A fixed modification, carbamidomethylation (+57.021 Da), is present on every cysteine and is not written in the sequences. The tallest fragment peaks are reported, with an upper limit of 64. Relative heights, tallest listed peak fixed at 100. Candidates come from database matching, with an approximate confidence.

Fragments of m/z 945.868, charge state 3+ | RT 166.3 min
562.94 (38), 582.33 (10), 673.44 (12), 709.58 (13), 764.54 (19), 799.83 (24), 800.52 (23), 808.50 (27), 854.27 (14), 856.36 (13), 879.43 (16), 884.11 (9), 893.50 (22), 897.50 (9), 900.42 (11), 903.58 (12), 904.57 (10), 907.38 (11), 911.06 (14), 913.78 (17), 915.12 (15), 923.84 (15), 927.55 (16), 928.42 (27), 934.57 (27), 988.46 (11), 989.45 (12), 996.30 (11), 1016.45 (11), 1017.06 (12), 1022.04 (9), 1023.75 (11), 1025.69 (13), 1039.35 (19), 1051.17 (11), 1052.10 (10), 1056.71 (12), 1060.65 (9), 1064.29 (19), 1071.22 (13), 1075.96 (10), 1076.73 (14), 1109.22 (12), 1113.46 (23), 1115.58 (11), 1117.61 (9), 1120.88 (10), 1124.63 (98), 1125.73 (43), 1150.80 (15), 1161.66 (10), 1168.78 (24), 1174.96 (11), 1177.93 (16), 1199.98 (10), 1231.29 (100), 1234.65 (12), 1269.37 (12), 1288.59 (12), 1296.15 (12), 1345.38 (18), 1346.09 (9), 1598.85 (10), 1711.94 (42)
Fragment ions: 673.44 y6; 1124.63 y10; 562.94 y10^2; 907.38 y16^2; 1064.29 y19^2 +VDV; 1177.93 y22^2 +GAV; 1234.65 y23^2 +I; 709.58 b8; 808.50 b9 +V; 1150.80 b12 +DVQ; 764.54 b15^2 +FDD; 1598.85 b16 +A; 799.83 b16^2; 1711.94 b17 +L; 1025.69 b20^2 +PQI; 1174.96 b23^2 +LNA; 1231.29 b24^2 +L; 1345.38 b26^2 +EV; 1125.73 y10 isotope
Sequence: VVAVIGAVVDVQFDDALPQILNALEVK [very likely, 90%]
PTMs: none
Elemental formula: C130H215N31O39
Calculated mass: 2834.5793 Da
Intensity explained: 47%
Cleavages seen: 14 of 26
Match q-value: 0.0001

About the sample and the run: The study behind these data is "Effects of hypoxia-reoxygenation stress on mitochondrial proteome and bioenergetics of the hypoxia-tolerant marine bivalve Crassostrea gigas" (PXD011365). The sample comes from Magallana gigas. Sample details: material: gill mitochondria; extract: phosphoprotein-enriched mitochondrial proteins. The digestion used trypsin. For these spectra the fragmentation method was CID. Expect fragment mass errors of up to 0.5 m/z.